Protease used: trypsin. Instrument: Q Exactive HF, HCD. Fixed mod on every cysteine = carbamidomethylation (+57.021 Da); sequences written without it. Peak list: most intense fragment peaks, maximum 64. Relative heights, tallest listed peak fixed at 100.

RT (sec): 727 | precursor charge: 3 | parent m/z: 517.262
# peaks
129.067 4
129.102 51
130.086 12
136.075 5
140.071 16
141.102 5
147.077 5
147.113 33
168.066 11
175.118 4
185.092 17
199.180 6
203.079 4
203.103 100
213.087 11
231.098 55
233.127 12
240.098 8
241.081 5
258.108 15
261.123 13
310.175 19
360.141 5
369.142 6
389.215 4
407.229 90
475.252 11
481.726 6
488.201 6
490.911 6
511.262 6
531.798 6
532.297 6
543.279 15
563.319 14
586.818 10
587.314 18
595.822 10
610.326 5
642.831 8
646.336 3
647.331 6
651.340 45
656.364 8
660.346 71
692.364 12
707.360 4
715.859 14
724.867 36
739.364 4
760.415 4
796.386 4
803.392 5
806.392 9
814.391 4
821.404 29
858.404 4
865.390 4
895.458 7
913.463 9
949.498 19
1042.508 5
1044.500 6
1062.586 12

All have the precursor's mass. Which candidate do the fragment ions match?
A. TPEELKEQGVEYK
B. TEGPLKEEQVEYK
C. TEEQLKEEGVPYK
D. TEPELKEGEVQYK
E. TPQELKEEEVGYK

C
Tally of matched b and y ions: 3 for A, 5 for B, 16 for C, 5 for D and 3 for E.

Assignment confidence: 0.99
Labelled peaks:
ion	m/z
y1	147.113
y2	310.175
y3	407.229
y5	563.319
y6	692.364
y7	821.404
y8	949.498
y8²⁺	475.252
y9	1062.586
y9²⁺	531.798
y10²⁺	595.822
y11²⁺	660.346
y12²⁺	724.867
b2	231.098
b3	360.141
b4	488.201
y1-H2O	129.102
y1-NH3	130.086
y2-NH3²⁺	147.077
y3-H2O	389.215
y7-H2O	803.392
y10-H2O²⁺	586.818
y10-NH3²⁺	587.314
y11-H2O²⁺	651.340
y12-H2O²⁺	715.859
b2-H2O	213.087
a2	203.103
prec-H2O³⁺	511.262
int(PY-CO)	233.127
int(EQ-H2O)	240.098
int(EQ)	258.108
int(PY)	261.123
imm(Y)	136.075
y9²⁺ 13C	532.297